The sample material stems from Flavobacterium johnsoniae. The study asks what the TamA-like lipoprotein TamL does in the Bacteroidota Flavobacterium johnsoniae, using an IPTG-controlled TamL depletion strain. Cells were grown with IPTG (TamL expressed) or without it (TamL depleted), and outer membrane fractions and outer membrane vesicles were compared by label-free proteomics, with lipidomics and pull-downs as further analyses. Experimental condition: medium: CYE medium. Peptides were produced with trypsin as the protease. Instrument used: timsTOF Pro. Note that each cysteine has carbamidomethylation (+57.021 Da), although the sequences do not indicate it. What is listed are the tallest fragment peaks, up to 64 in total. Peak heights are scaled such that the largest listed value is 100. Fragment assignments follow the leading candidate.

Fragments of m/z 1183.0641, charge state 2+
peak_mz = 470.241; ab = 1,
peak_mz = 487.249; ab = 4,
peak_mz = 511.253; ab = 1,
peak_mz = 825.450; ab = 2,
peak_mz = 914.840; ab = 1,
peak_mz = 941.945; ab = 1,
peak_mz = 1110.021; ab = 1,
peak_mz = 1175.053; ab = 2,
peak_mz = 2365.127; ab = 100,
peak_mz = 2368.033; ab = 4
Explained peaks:
ion	m/z
b5	487.249
b8	825.450
parent	2365.127
Possible identities:
  TTNGLPIQQTGNSQFTGDDTAAK	0.60
Measured neutral mass: 2364.114 Da